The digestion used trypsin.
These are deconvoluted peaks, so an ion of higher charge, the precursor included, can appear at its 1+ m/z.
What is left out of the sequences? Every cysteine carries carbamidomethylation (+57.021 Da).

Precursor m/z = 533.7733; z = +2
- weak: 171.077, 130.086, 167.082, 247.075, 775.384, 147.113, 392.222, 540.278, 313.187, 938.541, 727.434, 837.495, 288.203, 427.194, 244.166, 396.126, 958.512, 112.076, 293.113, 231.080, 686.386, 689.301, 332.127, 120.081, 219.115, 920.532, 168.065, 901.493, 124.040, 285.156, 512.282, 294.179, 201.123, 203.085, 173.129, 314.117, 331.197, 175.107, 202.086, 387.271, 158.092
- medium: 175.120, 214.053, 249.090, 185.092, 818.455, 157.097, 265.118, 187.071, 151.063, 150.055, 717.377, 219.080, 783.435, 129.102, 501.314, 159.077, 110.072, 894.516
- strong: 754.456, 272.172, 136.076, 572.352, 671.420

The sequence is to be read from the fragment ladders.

The neutral mass is 1065.532 Da for the 2+ precursor at m/z 533.7733.

y series | from C-terminus | start H2O + H+ (19.018):
y1 175.120: +156.102 = R
y2 288.203: +113.083 = L/I
y3 387.271: +99.068 = V
y4 501.314: +114.043 = N
y5 572.352: +71.038 = A
y6 671.420: +99.068 = V
y7 818.455: +147.035 = M(+15.99)
Last y ion to whole peptide (MH+): 248.08 = a gap (could be M(+15.99) + T, in either order)

Take a proton (1.007) as the start and read the b series from the N-terminus:
b2 249.090: +248.083 = a gap (could be M(+15.99) + T, in either order)
b3 396.126: +147.036 = M(+15.99)

Combined: (248.083 Da)M[Oxidation]VANVLR. These steps give only the mass of each gap. Leu and Ile weigh the same, so both are written L.

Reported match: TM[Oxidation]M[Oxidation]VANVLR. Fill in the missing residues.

248.083: TM[Oxidation], 248.083 by calculation
Peptide mass: 1065.531 Da (calculated).

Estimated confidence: almost certain
Fragment assignments: 175.12 is y(1), 288.20 is y(2), 387.27 is y(3), 501.31 is y(4), 572.35 is y(5), 671.42 is y(6), 818.46 is y(7), 249.09 is b(2), 396.13 is b(3), 158.09 is y(1)-NH3, 754.46 is y(7)-CH4SO, 901.49 is y(8)-CH4SO, 185.09 is b(2)-CH4SO, 231.08 is b(2)-H2O, 332.13 is b(3)-CH4SO, 285.16 is internal VAN